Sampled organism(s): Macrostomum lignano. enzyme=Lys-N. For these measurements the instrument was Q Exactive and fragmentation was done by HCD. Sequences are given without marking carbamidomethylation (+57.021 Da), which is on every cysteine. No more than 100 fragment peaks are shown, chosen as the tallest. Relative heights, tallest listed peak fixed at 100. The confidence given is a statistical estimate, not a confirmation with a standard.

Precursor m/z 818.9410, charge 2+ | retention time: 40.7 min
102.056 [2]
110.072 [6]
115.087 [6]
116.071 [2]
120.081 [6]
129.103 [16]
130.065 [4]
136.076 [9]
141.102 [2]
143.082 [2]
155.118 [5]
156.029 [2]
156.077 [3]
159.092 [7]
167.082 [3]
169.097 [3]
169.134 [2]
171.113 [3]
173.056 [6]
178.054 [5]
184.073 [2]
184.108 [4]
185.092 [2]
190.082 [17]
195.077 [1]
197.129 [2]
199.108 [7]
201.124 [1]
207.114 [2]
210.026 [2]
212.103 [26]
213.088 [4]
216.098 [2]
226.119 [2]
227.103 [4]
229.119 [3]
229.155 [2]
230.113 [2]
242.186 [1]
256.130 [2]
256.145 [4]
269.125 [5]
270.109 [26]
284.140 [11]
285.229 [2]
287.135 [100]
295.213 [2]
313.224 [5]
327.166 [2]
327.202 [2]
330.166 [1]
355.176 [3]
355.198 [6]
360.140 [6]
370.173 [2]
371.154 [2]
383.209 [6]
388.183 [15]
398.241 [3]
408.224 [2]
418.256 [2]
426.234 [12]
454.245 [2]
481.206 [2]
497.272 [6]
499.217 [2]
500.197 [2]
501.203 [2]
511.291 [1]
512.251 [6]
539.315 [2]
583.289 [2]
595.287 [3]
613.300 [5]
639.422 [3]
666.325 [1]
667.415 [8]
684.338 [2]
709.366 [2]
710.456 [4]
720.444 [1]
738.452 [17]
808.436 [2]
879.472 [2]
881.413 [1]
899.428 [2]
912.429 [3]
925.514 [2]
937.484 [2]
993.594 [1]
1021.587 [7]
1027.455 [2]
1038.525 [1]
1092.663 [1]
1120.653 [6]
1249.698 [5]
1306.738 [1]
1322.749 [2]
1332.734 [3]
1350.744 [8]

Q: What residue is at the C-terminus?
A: Glycine, i.e. G.

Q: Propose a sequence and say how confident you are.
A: KIAPTGVAPWVETPNG
Confidence in the match: near certain
Alternatives: none

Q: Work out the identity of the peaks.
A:
287.14 → y3+
212.10 → int(PN)
270.11 → y3-NH3+
190.08 → y2+
738.45 → b8+
388.18 → y4+
426.23 → int(PTGVA)
284.14 → int(PW)
667.42 → b7+
1350.74 → b13+
159.09 → W immonium
1021.59 → b10+
199.11 → int(PT)
355.20 → int(PTGV)
383.21 → int(PWV)
1120.65 → b11+
173.06 → y2-NH3+
512.25 → int(PWVE)
269.13 → y3-H2O+
313.22 → b3+
613.30 → int(PWVET)
1249.70 → b12+
256.15 → int(PW-CO)
184.11 → int(PN-CO)
710.46 → a8+
171.11 → int(VA)
1332.73 → b13-H2O+
639.42 → a7+
169.10 → int(AP)
229.12 → int(VE)
355.18 → int(APW)
454.25 → int(VAPW)
102.06 → E immonium
371.15 → y4-NH3+
285.23 → a3+
418.26 → b9++
1322.75 → a13+
141.10 → int(AP-CO)
899.43 → y8+
370.17 → y4-H2O+
256.13 → int(PTG)
295.21 → b3-H2O+
327.17 → int(APTG)
500.20 → y5-NH3+
499.22 → y5-H2O+
201.12 → int(VE-CO)
511.29 → b10++
993.59 → a10+
881.41 → y8-H2O+
242.19 → b2+
1092.66 → a11+
330.17 → int(VET)
720.44 → b8-H2O+

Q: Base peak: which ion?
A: The peak at m/z 287.135 is the ion y3+, which here means the last 3 residues (PNG), charge 1+.

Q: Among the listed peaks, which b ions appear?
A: b2, b3, b7, b8, b9, b10, b11, b12 and b13.

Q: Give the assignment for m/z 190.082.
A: m/z 190.082 is y2+: the last 2 residues (NG), charge 1+.